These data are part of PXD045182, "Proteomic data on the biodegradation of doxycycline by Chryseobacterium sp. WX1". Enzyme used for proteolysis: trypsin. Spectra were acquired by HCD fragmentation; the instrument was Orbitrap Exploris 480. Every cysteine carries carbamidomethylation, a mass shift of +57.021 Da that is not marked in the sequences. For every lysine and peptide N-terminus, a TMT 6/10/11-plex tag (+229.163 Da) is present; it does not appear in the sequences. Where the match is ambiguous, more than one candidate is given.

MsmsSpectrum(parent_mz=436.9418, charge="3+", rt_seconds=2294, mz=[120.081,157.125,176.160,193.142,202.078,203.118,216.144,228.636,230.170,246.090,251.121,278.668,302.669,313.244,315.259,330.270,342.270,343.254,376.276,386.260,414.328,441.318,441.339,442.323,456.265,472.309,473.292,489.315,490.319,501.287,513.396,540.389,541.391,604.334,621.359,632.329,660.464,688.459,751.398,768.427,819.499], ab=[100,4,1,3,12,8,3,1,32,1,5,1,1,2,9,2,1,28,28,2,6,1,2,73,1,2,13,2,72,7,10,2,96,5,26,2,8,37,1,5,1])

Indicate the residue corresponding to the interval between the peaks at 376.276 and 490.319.
They sit 114.043 apart, and that matches asparagine (N) (residue mass 114.043).

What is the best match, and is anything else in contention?
IVVFMNK [99%]

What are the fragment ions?
m/z 120.081: Imm-F
m/z 230.170: tag ion
m/z 246.090: int. MN
m/z 302.669: y3-NH3^2
m/z 315.259: a1
m/z 343.254: b1
m/z 376.276: y1
m/z 414.328: a2
m/z 442.323: b2
m/z 472.309: y2-H2O
m/z 473.292: y2-NH3
m/z 490.319: y2
m/z 513.396: a3
m/z 541.391: b3
m/z 604.334: y3-NH3
m/z 621.359: y3
m/z 660.464: a4
m/z 688.459: b4
m/z 751.398: y4-NH3
m/z 768.427: y4
m/z 819.499: b5

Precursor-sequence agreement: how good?
The calculated value is m/z 436.9420, and the resulting error is -0.4 ppm.

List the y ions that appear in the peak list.
y1, y2, y3 and y4.